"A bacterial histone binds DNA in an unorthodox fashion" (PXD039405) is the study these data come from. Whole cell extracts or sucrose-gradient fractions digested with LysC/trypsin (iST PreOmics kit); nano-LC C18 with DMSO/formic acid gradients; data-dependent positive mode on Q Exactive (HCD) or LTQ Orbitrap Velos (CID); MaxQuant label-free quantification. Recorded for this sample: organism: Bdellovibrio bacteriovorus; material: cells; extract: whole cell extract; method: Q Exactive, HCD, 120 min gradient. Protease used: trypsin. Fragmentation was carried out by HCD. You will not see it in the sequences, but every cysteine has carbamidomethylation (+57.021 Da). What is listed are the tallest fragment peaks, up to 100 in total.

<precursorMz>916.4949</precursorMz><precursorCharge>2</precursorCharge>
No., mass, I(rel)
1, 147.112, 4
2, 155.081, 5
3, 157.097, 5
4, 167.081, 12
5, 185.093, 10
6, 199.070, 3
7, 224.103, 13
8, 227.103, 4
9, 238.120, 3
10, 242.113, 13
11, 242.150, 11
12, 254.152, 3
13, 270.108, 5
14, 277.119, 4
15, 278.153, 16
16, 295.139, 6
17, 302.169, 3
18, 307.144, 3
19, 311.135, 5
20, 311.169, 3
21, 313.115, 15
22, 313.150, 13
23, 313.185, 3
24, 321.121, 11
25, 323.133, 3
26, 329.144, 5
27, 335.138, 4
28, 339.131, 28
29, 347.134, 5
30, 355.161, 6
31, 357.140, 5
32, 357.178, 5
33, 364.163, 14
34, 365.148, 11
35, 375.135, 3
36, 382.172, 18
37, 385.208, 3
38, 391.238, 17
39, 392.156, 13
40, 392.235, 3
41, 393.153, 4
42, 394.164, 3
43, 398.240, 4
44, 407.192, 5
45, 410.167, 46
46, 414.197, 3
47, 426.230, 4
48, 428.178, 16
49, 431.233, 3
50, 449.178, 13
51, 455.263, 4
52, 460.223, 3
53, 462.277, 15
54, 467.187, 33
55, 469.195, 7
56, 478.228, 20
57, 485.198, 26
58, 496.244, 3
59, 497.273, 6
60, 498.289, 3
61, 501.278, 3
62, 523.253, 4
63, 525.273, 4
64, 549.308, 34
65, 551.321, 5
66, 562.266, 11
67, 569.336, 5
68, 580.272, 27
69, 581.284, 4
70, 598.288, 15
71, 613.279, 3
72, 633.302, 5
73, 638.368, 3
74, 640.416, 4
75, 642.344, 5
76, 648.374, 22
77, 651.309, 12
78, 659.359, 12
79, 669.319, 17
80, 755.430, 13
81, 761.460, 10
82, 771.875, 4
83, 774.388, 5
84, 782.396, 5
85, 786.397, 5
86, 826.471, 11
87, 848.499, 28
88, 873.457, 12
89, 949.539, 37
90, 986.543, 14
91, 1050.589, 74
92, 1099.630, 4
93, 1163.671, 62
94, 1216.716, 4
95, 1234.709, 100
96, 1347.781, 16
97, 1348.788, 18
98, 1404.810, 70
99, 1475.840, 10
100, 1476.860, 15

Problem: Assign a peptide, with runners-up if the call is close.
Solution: DGPSAGIALTTSIVSAIMK
How sure: near certain, 99%

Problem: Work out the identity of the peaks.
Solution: y1 at 147.11, int. GP at 155.08, int. PS-CO at 157.10, int. PS-H2O at 167.08, int. PS at 185.09, a3 at 242.11, int. AGI at 242.15, b3 at 270.11, y2 at 278.15, int. TSI at 302.17, int. GPSA at 313.15, int. AGIA at 313.19, a4 at 329.14, b4-H2O at 339.13, b4 at 357.14, y3 at 391.24, b5-H2O at 410.17, b5 at 428.18, y4 at 462.28, b6-H2O at 467.19, b6 at 485.20, int. PSAGIA at 497.27, y5 at 549.31, b7-H2O at 580.27, b7 at 598.29, y6 at 648.37, b8-H2O at 651.31, b8 at 669.32, y7 at 761.46, b9 at 782.40, y8 at 848.50, y9 at 949.54, y10 at 1050.59, y11 at 1163.67, y12 at 1234.71, y13 at 1347.78, y13+i at 1348.79, y14 at 1404.81, y15 at 1475.84